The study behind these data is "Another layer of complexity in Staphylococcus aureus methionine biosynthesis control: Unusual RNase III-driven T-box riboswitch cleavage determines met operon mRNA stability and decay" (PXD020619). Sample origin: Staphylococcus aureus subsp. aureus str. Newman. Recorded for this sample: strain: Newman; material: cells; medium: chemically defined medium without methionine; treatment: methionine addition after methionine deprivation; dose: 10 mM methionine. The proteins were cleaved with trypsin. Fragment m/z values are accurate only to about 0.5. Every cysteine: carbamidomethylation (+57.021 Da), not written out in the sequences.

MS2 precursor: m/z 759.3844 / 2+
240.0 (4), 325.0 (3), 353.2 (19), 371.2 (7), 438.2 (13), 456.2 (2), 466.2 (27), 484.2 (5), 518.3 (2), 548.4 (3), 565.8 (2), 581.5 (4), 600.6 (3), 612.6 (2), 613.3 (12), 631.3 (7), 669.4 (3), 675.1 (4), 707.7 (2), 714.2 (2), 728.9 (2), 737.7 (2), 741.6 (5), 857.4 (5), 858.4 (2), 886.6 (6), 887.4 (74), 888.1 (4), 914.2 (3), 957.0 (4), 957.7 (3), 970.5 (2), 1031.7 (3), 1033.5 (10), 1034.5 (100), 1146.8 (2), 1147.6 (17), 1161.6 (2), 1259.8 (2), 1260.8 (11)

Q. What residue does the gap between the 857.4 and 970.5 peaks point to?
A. gap=113.1; residue=leucine or isoleucine (L/I); residue mass=113.1

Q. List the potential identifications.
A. EQLIFPEIDYDK[Label:13C(6)15N(2)]
Confidence in the match: 99%

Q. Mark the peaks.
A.
240.0	b2-H2O
353.2	b3-H2O
371.2	b3
456.2	a4
466.2	b4-H2O
484.2	b4
548.4	y4
613.3	b5-H2O
631.3	b5
857.4	b7
858.4	b7 isotope
887.4	y7
970.5	b8
1034.5	y8
1147.6	y9
1260.8	y10

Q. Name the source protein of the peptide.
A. Large ribosomal subunit protein uL5 (rplE, A6QJ80), residues 134 to 145.

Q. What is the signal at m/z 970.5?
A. m/z 970.5 is labelled b8, which refers to the first 8 residues (EQLIFPEI), charge 1+.

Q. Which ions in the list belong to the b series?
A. b3, b4, b5, b7 and b8.